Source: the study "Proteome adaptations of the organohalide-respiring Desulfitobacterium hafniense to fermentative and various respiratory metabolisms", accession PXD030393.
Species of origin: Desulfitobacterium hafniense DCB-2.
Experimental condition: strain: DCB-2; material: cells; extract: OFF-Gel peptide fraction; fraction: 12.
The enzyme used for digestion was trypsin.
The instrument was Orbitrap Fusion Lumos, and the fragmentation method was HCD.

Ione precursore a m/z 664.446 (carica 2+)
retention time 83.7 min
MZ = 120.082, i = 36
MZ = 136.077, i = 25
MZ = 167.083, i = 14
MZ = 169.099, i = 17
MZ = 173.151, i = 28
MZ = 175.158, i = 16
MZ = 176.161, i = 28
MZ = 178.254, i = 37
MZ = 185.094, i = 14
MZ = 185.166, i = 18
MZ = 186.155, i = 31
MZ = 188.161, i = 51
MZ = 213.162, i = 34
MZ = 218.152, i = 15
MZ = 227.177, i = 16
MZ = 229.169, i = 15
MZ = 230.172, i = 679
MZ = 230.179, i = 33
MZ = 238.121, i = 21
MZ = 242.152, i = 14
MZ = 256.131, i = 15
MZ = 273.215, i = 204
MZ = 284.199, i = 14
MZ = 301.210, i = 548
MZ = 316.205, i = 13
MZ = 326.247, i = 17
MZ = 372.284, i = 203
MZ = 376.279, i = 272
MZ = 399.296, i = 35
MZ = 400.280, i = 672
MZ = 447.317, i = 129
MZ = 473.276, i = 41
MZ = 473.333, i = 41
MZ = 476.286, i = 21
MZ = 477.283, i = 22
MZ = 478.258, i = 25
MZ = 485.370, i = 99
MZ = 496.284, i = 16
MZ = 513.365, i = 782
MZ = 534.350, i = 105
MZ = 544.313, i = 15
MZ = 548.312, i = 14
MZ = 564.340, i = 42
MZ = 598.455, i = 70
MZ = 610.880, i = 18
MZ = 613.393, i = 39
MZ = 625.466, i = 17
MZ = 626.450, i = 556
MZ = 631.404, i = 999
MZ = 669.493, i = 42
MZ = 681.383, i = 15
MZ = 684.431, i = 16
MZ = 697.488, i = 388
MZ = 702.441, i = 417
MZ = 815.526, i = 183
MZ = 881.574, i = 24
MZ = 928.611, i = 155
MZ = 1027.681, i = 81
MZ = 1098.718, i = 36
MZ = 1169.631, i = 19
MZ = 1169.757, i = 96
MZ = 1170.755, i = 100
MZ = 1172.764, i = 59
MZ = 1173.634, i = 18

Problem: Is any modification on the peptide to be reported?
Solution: Yes, the following: a TMT 6/10/11-plex tag on the N-terminus and a TMT 6/10/11-plex tag on K9.

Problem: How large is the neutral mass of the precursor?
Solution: Evaluating 2 × (m/z − 1.00728) gives 1326.877 Da.

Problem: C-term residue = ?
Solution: K = lysine.

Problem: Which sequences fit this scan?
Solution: [+229.1629]-AVLLAPSAK[+229.1629] [0.99]

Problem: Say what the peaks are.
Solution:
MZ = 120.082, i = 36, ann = ?
MZ = 136.077, i = 25, ann = ?
MZ = 167.083, i = 14, ann = int PS-H2O
MZ = 169.099, i = 17, ann = int AP
MZ = 173.151, i = 28, ann = ?
MZ = 175.158, i = 16, ann = ?
MZ = 176.161, i = 28, ann = ?
MZ = 178.254, i = 37, ann = ?
MZ = 185.094, i = 14, ann = int PS
MZ = 185.166, i = 18, ann = int VL-CO
MZ = 186.155, i = 31, ann = ?
MZ = 188.161, i = 51, ann = ?
MZ = 213.162, i = 34, ann = int VL
MZ = 218.152, i = 15, ann = ?
MZ = 227.177, i = 16, ann = int LL
MZ = 229.169, i = 15, ann = ?
MZ = 230.172, i = 679, ann = whole tag
MZ = 230.179, i = 33, ann = ?
MZ = 238.121, i = 21, ann = int APS-H2O
MZ = 242.152, i = 14, ann = ?
MZ = 256.131, i = 15, ann = int APS
MZ = 273.215, i = 204, ann = a1
MZ = 284.199, i = 14, ann = ?
MZ = 301.210, i = 548, ann = b1
MZ = 316.205, i = 13, ann = y4++
MZ = 326.247, i = 17, ann = int VLL
MZ = 372.284, i = 203, ann = a2
MZ = 376.279, i = 272, ann = y1
MZ = 399.296, i = 35, ann = ?
MZ = 400.280, i = 672, ann = b2
MZ = 447.317, i = 129, ann = y2
MZ = 473.276, i = 41, ann = ?
MZ = 473.333, i = 41, ann = ?
MZ = 476.286, i = 21, ann = ?
MZ = 477.283, i = 22, ann = ?
MZ = 478.258, i = 25, ann = ?
MZ = 485.370, i = 99, ann = a3
MZ = 496.284, i = 16, ann = ?
MZ = 513.365, i = 782, ann = b3
MZ = 534.350, i = 105, ann = y3
MZ = 544.313, i = 15, ann = ?
MZ = 548.312, i = 14, ann = ?
MZ = 564.340, i = 42, ann = ?
MZ = 598.455, i = 70, ann = a4
MZ = 610.880, i = 18, ann = ?
MZ = 613.393, i = 39, ann = y4-H2O
MZ = 625.466, i = 17, ann = ?
MZ = 626.450, i = 556, ann = b4
MZ = 631.404, i = 999, ann = y4
MZ = 669.493, i = 42, ann = a5
MZ = 681.383, i = 15, ann = ?
MZ = 684.431, i = 16, ann = y5-H2O
MZ = 697.488, i = 388, ann = b5
MZ = 702.441, i = 417, ann = y5
MZ = 815.526, i = 183, ann = y6
MZ = 881.574, i = 24, ann = b7
MZ = 928.611, i = 155, ann = y7
MZ = 1027.681, i = 81, ann = y8
MZ = 1098.718, i = 36, ann = ?
MZ = 1169.631, i = 19, ann = ?
MZ = 1169.757, i = 96, ann = ?
MZ = 1170.755, i = 100, ann = ?
MZ = 1172.764, i = 59, ann = ?
MZ = 1173.634, i = 18, ann = ?

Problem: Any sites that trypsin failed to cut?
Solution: No.

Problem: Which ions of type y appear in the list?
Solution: y1, y2, y3, y4, y5, y6, y7 and y8.

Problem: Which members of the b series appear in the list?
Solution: b1, b2, b3, b4, b5 and b7.

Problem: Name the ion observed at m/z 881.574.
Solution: m/z 881.574 is identified as b7, representing the first 7 residues (AVLLAPS), charge 1+.